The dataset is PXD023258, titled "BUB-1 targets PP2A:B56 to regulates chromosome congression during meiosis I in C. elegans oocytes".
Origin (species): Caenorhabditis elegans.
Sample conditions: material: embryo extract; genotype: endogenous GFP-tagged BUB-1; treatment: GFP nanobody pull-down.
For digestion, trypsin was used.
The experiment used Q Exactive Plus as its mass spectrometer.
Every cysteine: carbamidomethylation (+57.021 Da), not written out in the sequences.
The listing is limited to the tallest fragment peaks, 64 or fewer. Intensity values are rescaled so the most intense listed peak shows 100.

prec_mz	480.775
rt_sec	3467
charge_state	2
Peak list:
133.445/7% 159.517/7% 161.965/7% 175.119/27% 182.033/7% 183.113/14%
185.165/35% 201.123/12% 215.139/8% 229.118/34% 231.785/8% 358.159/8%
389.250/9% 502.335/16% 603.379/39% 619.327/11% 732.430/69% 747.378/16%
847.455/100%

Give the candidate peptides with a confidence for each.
{"IDETITIR": "very high"}

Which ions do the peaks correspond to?
175.119 = y1 | 201.123 = a2 | 215.139 = int TI | 229.118 = b2 | 358.159 = b3 | 389.250 = y3 | 502.335 = y4 | 603.379 = y5 | 732.430 = y6 | 847.455 = y7

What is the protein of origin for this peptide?
ATP-dependent RNA helicase A (rha-1, Q22307), residues 1100 to 1107.

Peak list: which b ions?
b2 and b3.

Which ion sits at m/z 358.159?
The ion b3 gives the peak at m/z 358.159; it corresponds to the first 3 residues (IDE), charge 1+.

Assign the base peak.
Assignment for m/z 847.455: y7, i.e. the last 7 residues (DETITIR), charge 1+.